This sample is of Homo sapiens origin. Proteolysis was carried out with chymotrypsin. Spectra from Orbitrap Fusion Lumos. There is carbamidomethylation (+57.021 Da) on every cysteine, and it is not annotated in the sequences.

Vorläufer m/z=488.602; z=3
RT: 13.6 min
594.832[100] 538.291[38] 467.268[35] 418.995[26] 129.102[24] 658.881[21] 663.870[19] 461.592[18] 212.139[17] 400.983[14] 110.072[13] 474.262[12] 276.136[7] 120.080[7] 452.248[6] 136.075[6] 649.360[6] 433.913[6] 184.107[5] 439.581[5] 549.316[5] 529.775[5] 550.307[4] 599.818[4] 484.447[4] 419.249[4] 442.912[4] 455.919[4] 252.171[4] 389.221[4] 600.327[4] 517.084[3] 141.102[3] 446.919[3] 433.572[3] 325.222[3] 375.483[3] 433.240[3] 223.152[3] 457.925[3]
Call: M[Oxidation]KLQNQRGGRIF
Confidence: 90%
Alternatives: none
Modified residues: oxidation on M1 | Elemental formula: C62H106N22O17S | Backbone bonds with an ion: 5 of 11 | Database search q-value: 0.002 | Residues whose order the peaks leave open: N5-R7, G8-F12
Fragment annotation: 549.316 y5; 474.262 y8++; 538.291 y9++; 594.832 y10++; 658.881 y11++; 276.136 b2; 389.221 b3; 529.775 y9-NH3++; 212.139 b2-CH4SO; 325.222 b3-CH4SO; 467.268 parent-CH4SO+++; 120.080 Imm-F